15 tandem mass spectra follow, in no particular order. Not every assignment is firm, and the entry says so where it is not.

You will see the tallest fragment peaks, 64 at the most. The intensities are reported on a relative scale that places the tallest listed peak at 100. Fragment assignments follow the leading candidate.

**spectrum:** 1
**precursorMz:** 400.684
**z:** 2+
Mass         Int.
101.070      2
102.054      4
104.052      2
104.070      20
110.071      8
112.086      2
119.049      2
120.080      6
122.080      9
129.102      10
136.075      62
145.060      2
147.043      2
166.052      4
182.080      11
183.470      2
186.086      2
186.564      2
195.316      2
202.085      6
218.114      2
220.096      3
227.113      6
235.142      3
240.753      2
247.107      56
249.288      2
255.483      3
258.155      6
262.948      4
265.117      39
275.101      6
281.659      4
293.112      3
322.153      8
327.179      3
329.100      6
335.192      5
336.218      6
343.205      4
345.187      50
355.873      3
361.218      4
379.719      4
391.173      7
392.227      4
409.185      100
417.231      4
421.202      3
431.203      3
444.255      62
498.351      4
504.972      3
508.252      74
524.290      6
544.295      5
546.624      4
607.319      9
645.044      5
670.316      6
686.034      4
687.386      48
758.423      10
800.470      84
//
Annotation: -
Proposed sequence: unidentified
Neutral mass: 799.353 Da

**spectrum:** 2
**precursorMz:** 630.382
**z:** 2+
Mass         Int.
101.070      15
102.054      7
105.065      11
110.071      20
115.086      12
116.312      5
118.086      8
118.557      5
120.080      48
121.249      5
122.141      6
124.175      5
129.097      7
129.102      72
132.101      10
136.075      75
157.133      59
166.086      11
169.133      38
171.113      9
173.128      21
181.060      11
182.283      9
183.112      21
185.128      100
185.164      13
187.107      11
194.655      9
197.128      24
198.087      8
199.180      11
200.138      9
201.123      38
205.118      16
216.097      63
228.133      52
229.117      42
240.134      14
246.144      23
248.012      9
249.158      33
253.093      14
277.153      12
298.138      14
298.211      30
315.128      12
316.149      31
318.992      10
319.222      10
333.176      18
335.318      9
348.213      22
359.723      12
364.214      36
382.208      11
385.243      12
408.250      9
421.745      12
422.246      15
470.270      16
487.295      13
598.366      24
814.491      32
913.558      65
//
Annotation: -
Proposed sequence: unassigned
Neutral mass: 1258.749 Da

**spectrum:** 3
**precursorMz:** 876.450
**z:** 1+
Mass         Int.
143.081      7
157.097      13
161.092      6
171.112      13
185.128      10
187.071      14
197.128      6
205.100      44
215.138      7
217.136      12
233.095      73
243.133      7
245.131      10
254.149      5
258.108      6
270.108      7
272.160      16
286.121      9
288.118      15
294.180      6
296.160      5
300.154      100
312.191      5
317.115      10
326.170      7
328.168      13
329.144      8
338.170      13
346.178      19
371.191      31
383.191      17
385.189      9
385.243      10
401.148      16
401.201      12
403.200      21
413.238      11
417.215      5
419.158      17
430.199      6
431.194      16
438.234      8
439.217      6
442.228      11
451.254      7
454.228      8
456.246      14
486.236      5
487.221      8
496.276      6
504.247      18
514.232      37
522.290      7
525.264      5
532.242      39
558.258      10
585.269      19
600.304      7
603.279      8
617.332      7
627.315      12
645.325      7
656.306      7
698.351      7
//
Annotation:
* 161.092 = y2
* 233.095 = b2
* 346.178 = b3
* 403.200 = b4
* 532.242 = b5
* 645.325 = b6
* 143.081 = y2-H2O
* 456.246 = y5-H2O
* 385.189 = b4-H2O
* 514.232 = b5-H2O
* 627.315 = b6-H2O
* 698.351 = b7-H2O
* 205.100 = a2
* 504.247 = a5
* 617.332 = a6
* 300.154 = int. IGE
* 371.191 = int. GEIA
* 413.238 = int. IGEI
* 431.194 = int. MIGE
Proposed sequence: TMIGEIAAA [50%]; alternatively MTIGELAAA [40%]
The evidence is split between these peptides.
Neutral mass: 875.443 Da

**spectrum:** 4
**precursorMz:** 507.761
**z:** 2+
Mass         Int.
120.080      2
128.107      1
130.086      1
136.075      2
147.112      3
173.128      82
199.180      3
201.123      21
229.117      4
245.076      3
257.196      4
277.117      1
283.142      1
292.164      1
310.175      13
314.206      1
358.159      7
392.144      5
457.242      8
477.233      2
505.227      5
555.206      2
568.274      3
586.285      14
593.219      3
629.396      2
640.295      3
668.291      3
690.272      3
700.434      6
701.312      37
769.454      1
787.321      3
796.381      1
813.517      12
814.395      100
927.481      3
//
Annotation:
* 147.112 = y1
* 310.175 = y2
* 457.242 = y3
* 586.285 = y4
* 701.312 = y5
* 814.395 = y6
* 927.481 = y7
* 201.123 = b2
* 314.206 = b3
* 130.086 = y1-NH3
* 292.164 = y2-H2O
* 568.274 = y4-H2O
* 796.381 = y6-H2O
* 173.128 = a2
* 229.117 = int. LD
* 245.076 = int. DE
* 277.117 = int. EF
* 358.159 = int. LDE
* 392.144 = int. DEF
* 505.227 = int. LDEF
* 555.206 = int. DEFY
* 120.080 = imm(F)
* 136.075 = imm(Y)
Proposed sequence: SLLDEFYK [99%]
Calculated mass: 1013.5070 Da
Neutral mass: 1013.507 Da
Residues the ladder does not order: none

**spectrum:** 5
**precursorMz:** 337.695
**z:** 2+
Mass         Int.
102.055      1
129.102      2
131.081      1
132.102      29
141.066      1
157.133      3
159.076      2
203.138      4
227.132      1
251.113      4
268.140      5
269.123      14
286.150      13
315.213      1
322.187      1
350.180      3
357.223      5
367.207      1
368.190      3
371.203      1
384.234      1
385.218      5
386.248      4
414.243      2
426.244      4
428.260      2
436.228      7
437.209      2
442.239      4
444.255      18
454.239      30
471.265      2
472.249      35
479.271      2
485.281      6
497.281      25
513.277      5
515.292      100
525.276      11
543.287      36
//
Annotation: -
Proposed sequence: none found
Neutral mass: 673.375 Da

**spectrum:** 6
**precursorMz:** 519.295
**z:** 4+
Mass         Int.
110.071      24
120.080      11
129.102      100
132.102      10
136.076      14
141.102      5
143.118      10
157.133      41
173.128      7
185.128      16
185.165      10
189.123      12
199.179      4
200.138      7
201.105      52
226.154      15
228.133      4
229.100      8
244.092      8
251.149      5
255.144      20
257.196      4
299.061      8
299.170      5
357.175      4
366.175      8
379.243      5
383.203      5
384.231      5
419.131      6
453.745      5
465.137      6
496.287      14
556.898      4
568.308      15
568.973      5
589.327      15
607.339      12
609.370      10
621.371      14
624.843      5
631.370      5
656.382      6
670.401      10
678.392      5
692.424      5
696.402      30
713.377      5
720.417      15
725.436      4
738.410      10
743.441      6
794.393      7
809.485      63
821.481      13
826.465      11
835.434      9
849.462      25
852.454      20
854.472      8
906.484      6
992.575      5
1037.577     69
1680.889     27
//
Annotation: -
Proposed sequence: unidentified
Neutral mass: 2073.151 Da

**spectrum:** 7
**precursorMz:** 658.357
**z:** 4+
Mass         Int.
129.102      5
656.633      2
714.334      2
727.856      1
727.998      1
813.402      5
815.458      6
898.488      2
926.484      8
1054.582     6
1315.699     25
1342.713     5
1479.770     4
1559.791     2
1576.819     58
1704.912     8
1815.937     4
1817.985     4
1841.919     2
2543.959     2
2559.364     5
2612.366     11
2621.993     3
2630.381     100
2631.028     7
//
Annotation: -
Proposed sequence: unknown
Neutral mass: 2629.399 Da

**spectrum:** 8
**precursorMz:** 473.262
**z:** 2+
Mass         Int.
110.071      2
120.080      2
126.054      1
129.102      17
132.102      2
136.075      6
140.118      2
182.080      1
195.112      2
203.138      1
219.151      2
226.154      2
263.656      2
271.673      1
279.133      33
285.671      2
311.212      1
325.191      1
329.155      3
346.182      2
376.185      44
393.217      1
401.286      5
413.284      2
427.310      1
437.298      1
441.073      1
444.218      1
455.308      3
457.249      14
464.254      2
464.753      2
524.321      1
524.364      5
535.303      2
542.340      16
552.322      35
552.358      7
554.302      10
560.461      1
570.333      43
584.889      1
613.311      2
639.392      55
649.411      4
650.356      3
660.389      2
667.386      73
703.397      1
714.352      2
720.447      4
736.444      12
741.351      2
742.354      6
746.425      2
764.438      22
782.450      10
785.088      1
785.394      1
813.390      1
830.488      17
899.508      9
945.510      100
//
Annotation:
* 182.080 = y1
* 279.133 = y2
* 376.185 = y3
* 830.488 = y7
* 329.155 = b3
* 457.249 = b4
* 570.333 = b5
* 285.671 = b5++
* 667.386 = b6
* 764.438 = b7
* 552.322 = b5-H2O
* 650.356 = b6-NH3
* 325.191 = b6-H2O++
* 746.425 = b7-H2O
* 542.340 = a5
* 639.392 = a6
* 736.444 = a7
* 464.254 = p-H2O++
* 945.510 = p
* 195.112 = int. PP
* 455.308 = int. GRKL
* 136.075 = imm(Y)
Proposed sequence: DGRKLPPY [95%]
Calculated mass: 944.5080 Da
Neutral mass: 944.509 Da
Residues the ladder does not order: G2-R3

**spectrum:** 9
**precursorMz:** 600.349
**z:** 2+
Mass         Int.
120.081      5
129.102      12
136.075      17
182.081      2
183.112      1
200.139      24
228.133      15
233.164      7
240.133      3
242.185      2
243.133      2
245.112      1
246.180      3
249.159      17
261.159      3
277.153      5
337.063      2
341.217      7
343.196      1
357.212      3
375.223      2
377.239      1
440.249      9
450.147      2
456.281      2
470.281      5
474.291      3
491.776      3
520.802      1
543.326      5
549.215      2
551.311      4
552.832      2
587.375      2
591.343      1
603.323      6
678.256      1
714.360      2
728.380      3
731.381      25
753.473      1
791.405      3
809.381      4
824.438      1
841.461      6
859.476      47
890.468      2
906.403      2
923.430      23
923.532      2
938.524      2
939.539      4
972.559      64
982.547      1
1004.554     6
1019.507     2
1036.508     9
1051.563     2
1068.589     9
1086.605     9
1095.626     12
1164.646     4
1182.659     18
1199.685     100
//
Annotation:
* 603.323 = y4
* 731.381 = y5
* 859.476 = y6
* 972.559 = y7
* 543.326 = y8++
* 228.133 = b2
* 341.217 = b3
* 753.473 = b6
* 377.239 = b6++
* 470.281 = b7++
* 1068.589 = b8
* 243.133 = y2-H2O
* 714.360 = y5-NH3
* 841.461 = y6-H2O
* 1051.563 = b8-NH3
* 200.139 = a2
* 591.343 = p-H2O++
* 1199.685 = p
* 242.185 = int. LK
Proposed sequence: NLLKQRWEL [99%]
Calculated mass: 1198.6822 Da
Neutral mass: 1198.683 Da
Residues the ladder does not order: none

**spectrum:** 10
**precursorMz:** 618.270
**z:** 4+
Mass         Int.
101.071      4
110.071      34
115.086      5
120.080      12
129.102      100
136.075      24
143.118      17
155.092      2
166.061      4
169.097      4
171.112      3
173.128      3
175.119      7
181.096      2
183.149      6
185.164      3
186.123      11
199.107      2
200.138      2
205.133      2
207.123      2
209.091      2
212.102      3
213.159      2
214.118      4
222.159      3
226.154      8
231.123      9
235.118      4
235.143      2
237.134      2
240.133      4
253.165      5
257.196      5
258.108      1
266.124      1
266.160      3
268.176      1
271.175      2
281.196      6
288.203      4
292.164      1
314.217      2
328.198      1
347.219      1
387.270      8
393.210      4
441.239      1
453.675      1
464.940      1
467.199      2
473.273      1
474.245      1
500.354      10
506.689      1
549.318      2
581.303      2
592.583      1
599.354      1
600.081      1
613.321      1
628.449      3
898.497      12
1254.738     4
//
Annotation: -
Proposed sequence: unidentified
Neutral mass: 2469.051 Da

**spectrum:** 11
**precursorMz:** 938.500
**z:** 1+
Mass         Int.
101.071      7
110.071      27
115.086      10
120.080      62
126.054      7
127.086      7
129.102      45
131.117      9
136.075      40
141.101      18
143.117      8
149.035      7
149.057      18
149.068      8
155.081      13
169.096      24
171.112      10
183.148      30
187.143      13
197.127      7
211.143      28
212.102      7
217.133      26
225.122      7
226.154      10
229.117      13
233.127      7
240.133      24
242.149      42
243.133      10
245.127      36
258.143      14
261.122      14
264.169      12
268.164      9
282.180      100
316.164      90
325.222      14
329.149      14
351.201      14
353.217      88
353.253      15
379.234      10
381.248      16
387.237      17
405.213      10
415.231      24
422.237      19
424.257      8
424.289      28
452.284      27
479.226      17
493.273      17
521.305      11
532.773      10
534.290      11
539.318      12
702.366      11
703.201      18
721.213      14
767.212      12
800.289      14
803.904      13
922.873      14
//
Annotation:
* 329.149 = y2
* 169.096 = b2
* 282.180 = b3
* 353.217 = b4
* 452.284 = b5
* 539.318 = b6
* 521.305 = b6-H2O
* 141.101 = a2
* 325.222 = a4
* 424.289 = a5
* 240.133 = int. AVS-H2O
* 258.143 = int. AVS
* 381.248 = int. PIAV
* 405.213 = int. VSAF
* 120.080 = imm(F)
* 136.075 = imm(Y)
Proposed sequence: APIAVSAFY [95%]
Calculated mass: 937.4909 Da
Neutral mass: 937.493 Da
Residues the ladder does not order: A1-P2, F8-Y9

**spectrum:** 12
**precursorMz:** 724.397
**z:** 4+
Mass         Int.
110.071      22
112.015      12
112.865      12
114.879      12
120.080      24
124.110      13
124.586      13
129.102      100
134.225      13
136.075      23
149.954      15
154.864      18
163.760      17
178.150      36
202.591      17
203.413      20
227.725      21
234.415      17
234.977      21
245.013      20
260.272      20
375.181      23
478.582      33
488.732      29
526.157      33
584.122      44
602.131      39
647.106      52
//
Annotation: -
Proposed sequence: unknown
Neutral mass: 2893.559 Da

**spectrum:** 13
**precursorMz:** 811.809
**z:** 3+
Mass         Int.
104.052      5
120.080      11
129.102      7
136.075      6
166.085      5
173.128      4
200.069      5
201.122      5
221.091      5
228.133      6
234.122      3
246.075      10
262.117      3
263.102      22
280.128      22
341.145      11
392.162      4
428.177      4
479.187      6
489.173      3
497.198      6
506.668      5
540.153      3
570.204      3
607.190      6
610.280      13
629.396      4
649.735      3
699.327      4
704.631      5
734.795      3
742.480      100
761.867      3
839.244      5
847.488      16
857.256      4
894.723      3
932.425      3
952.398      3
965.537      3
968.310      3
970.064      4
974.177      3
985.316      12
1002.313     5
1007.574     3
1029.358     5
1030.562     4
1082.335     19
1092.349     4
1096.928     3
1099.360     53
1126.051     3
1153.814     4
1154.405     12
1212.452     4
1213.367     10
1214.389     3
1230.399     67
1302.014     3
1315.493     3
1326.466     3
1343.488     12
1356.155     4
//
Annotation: -
Proposed sequence: no peptide assigned
Neutral mass: 2432.405 Da

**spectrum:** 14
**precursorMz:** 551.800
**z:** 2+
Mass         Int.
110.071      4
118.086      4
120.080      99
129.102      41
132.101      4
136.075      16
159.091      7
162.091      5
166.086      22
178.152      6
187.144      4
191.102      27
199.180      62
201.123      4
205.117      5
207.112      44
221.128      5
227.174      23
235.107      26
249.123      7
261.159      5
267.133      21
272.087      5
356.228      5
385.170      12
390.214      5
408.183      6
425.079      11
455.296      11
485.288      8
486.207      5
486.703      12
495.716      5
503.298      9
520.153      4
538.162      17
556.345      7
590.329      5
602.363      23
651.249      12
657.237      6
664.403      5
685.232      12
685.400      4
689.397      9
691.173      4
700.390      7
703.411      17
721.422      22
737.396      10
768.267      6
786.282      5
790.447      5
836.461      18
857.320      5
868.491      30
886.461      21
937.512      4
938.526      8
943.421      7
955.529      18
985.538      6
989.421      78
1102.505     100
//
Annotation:
* 166.086 = y1
* 267.133 = y2
* 664.403 = y6
* 721.422 = y7
* 868.491 = y8
* 955.529 = y9
* 235.107 = b2
* 737.396 = b7
* 836.461 = b8
* 937.512 = b9
* 249.123 = y2-H2O
* 703.411 = y7-H2O
* 207.112 = a2
* 356.228 = int. GGKL
* 390.214 = int. FGGK
* 120.080 = imm(F)
Proposed sequence: FSFGGKLVTF [99%]
Calculated mass: 1101.5859 Da
Neutral mass: 1101.585 Da
Residues the ladder does not order: G5-L7

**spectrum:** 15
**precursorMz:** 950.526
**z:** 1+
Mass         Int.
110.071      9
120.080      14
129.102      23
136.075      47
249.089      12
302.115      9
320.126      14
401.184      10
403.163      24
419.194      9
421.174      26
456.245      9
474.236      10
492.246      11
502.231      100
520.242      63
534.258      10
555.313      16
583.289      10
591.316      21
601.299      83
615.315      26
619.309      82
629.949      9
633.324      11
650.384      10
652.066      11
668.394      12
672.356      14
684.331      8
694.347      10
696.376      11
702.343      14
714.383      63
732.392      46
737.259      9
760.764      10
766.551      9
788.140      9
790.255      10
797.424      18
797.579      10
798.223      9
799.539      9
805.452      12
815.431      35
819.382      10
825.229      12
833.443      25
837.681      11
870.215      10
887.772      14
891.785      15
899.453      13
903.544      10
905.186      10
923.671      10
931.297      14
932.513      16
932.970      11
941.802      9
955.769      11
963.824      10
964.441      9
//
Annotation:
* 249.089 = b2
* 320.126 = b3
* 421.174 = b4
* 520.242 = b5
* 619.309 = b6
* 732.392 = b7
* 833.443 = b8
* 403.163 = b4-H2O
* 456.245 = b5-CH4SO
* 502.231 = b5-H2O
* 555.313 = b6-CH4SO
* 601.299 = b6-H2O
* 668.394 = b7-CH4SO
* 714.383 = b7-H2O
* 815.431 = b8-H2O
* 492.246 = a5
* 591.316 = a6
* 932.513 = p-H2O
* 419.194 = int. M[Oxidation]ATV
Proposed sequence: TM[Oxidation]ATVVLTV [95%]
Calculated mass: 949.5154 Da
Neutral mass: 949.519 Da
Residues the ladder does not order: T1-M2

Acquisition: PMA-differentiated THP-1 cells infected with BCG-GFP; lysis, immunoprecipitation with W6/32 (HLA class I), acid elution, RP-HPLC cleanup into two pooled fractions (odd/even); nanoLC-MS/MS on Orbitrap Fusion Lumos, HCD, searched with no enzyme specificity. The analysis was done without digesting the sample with a protease. Run on Orbitrap Fusion Lumos.